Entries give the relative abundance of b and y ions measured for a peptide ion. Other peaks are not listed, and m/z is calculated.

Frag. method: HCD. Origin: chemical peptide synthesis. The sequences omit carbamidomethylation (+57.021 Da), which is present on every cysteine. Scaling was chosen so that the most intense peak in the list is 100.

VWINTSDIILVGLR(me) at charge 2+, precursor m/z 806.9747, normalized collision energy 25
189.1346 2 y(1)
286.1550 100 b(2)
359.2401 25 y(3)
399.2391 15 b(3)
458.3085 11 y(4)
513.2820 4 b(4)
571.3926 19 y(5)
614.3297 7 b(5)
684.4767 22 y(6)
757.4405 9 y(13)^2
797.5607 11 y(7)
816.3887 3 b(7)
912.5877 15 y(8)
929.4727 2 b(8)
999.6197 36 y(9)
1042.5568 3 b(9)
1100.6674 34 y(10)
1155.6409 3 b(10)
1214.7103 80 y(11)
1327.7944 76 y(12)

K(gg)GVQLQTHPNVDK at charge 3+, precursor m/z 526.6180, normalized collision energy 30
147.1128 33 y(1)
262.1397 17 y(2)
264.1505 2 b(4)^2
286.6556 6 y(5)^2
300.1666 10 b(2)
320.6925 3 b(5)^2
355.1850 11 y(6)^2
361.2082 6 y(3)
384.7218 2 b(6)^2
399.2350 22 b(3)
405.7089 8 y(7)^2
435.2456 2 b(7)^2
469.7382 5 y(8)^2
475.2511 11 y(4)
503.7751 12 b(8)^2
526.2802 32 y(9)^2
527.2936 79 b(4)
552.3015 3 b(9)^2
572.3038 100 y(5)
590.3094 27 y(10)^2
609.3229 12 b(10)^2
639.8437 30 y(11)^2
658.8571 10 b(11)^2
668.3544 66 y(12)^2
709.3628 17 y(6)
716.3706 35 b(12)^2
768.4363 6 b(6)
810.4105 25 y(7)
869.4839 9 b(7)
938.4690 10 y(8)
1006.5428 4 b(8)
1051.5531 10 y(9)
1179.6117 2 y(10)

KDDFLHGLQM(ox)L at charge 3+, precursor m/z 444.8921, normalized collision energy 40
132.1019 45 y(1)
244.1292 14 b(2)
279.1373 5 y(2)
359.1561 12 b(3)
378.6874 51 b(6)^2
407.1959 100 y(3)
463.7402 34 b(8)^2
506.2245 6 b(4)
527.7695 6 b(9)^2
601.2872 4 b(10)^2
619.3086 23 b(5)
756.3675 9 b(6)
813.3890 12 b(7)
926.4730 14 b(8)

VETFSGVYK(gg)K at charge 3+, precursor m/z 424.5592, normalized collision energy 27
147.1128 7 y(1)
229.1183 39 b(2)
276.6606 8 y(3)^2
326.1949 5 y(4)^2
330.1660 9 b(3)
354.7056 1 y(5)^2
389.2507 30 y(2)
398.2216 3 y(6)^2
471.7558 6 y(7)^2
522.2797 3 y(8)^2
552.3140 100 y(3)
621.2878 12 b(6)
651.3824 17 y(4)
708.4039 30 y(5)
795.4359 59 y(6)
942.5043 8 y(7)

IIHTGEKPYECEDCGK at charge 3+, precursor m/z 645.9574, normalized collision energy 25
227.1754 9 b(2)
364.1649 16 y(3)
364.2343 31 b(3)
465.2820 9 b(4)
579.2155 19 y(9)^2
643.2630 6 y(10)^2
651.3461 3 b(6)
736.2950 41 y(12)^2
768.2651 6 y(6)
779.4410 3 b(7)
786.8189 100 y(13)^2
855.3483 91 y(14)^2
897.3077 6 y(7)
911.8904 6 y(15)^2
1157.4238 12 y(9)

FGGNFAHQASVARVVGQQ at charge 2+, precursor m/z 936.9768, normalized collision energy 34
147.0764 16 y(1)
205.0972 7 b(2)
262.1186 9 b(3)
275.1350 3 y(2)
332.1565 4 y(3)
376.1616 23 b(4)
431.2249 4 y(4)
523.2300 12 b(5)
530.2933 2 y(5)
594.2671 9 b(6)
640.3469 16 y(12)^2
672.3338 18 b(13)^2
675.8655 4 y(13)^2
686.3944 7 y(6)
721.8680 11 b(14)^2
731.3260 36 b(7)
757.4315 26 y(7)
771.4022 12 b(15)^2
799.9130 5 b(16)^2
806.4211 3 y(15)^2
834.9319 4 y(16)^2
856.4999 13 y(8)
859.3846 19 b(8)
863.4426 7 y(17)^2
863.9423 16 b(17)^2
930.4217 10 b(9)
943.5320 47 y(9)
1014.5691 100 y(10)
1017.4537 5 b(10)
1116.5221 4 b(11)
1142.6277 90 y(11)
1187.5592 3 b(12)
1279.6865 72 y(12)
1343.6604 4 b(13)
1350.7236 35 y(13)
1442.7288 2 b(14)
1497.7921 6 y(14)
1541.7971 2 b(15)
1598.8186 2 b(16)

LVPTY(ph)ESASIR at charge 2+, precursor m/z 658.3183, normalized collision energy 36
175.1190 14 y(1)
213.1598 4 b(2)
288.2030 4 y(2)
375.2350 8 y(3)
446.2722 6 y(4)
503.7157 10 y(8)^2
533.3042 19 y(5)
552.2421 100 y(9)^2
662.3468 18 y(6)
905.3765 33 y(7)
1006.4241 47 y(8)
1103.4769 29 y(9)

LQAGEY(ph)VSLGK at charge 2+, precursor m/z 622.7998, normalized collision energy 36
147.1128 19 y(1)
204.1343 46 y(2)
242.1499 100 b(2)
313.1870 15 b(3)
317.2183 24 y(3)
404.2504 80 y(4)
438.1992 1 y(7)^2
466.7099 11 y(8)^2
503.3188 23 y(5)
746.3484 29 y(6)
875.3911 11 y(7)
932.4125 53 y(8)
1003.4496 95 y(9)